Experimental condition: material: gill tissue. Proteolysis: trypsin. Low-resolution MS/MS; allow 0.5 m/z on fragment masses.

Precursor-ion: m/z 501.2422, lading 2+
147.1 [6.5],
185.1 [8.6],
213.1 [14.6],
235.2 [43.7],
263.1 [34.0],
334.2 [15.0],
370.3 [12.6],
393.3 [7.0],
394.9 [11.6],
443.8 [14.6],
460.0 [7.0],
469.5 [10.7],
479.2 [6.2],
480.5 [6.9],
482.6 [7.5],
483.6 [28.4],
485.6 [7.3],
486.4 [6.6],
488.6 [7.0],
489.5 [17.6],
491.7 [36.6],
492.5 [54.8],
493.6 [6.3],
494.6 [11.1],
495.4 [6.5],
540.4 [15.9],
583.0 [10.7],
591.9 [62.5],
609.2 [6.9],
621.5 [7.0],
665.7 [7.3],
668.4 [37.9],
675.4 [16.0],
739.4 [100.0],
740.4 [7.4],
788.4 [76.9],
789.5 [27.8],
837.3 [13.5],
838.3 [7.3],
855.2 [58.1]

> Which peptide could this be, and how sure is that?
1. DFAQM(ox)FVK - near certain

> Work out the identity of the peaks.
y1: 147.1
a2: 235.2
b2: 263.1
b3: 334.2
y6++: 370.3
y3: 393.3
y7++: 443.8
precursor-H2O++: 492.5
y4: 540.4
b5: 609.2
y5: 668.4
y6: 739.4
y6 isotope: 740.4

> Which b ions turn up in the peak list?
b2, b3 and b5.

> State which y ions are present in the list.
y1, y3, y4, y5, y6 and y7.

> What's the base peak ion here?
The ion at m/z 739.4 is y6, corresponding to the last 6 residues (AQMFVK), charge 1+.